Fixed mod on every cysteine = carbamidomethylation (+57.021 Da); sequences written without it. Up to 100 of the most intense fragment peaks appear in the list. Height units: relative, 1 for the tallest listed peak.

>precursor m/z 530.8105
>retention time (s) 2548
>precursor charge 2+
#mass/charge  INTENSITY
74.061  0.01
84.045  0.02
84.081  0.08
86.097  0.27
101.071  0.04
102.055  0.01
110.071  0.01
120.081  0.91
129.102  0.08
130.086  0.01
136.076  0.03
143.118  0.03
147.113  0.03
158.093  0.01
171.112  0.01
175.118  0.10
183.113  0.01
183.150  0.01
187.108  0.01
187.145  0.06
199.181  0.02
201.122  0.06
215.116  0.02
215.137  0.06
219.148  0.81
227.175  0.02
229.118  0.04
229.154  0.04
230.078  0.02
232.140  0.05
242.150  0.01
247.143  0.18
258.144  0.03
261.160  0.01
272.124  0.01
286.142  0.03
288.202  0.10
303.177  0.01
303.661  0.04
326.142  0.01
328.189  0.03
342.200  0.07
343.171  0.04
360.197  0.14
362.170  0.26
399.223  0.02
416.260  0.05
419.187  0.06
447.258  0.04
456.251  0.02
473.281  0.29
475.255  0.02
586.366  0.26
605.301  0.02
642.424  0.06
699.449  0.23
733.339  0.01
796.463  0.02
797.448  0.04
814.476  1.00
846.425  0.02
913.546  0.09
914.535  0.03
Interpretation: no confident match
Observed mass: 1059.606 Da

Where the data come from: Sample species: Burkholderia sp. H5.7(2011). Digestion was done with trypsin. Mass spectrometer: Q Exactive.